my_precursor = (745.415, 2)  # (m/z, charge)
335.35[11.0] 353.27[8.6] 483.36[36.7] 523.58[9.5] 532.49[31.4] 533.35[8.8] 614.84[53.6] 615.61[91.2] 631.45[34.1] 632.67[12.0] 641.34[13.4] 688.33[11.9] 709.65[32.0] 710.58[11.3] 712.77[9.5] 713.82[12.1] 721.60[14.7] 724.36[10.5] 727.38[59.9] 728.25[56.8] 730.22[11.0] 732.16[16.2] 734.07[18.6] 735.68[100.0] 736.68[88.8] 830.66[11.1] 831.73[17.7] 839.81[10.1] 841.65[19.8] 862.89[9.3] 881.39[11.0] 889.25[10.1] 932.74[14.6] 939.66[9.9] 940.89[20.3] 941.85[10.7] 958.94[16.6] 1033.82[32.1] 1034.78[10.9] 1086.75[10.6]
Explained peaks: 532.49: y4; 631.45: y5; 831.73: y7; 932.74: y8; 1033.82: y9; 958.94: b9; 1086.75: b10; 841.65: b8-18; 940.89: b9-18; 533.35: y4 isotope; 941.85: b9-18 isotope; 1034.78: y9 isotope
Top candidate: ETILTTSLVQTQR
How sure: confident
Other candidates: none in contention
PTMs: none | Calculated monoisotopic mass: 1488.8148 Da | Bonds covered: 6 of 12 | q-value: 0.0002 | Source protein: DUF3598 domain-containing protein (SELMODRAFT_410951, D8RHI8) | Organism: Selaginella moellendorffii | Measured neutral mass: 1488.815 Da

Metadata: The analysed material came from Selaginella moellendorffii. The sample: run type: fraction series; material: green tissue; extract: native protein extract, size exclusion chromatography; fraction: SEC fraction 03. Cleaved with trypsin. Instrument used: Orbitrap Fusion Lumos. MS2 resolution: low (0.5 m/z tolerance).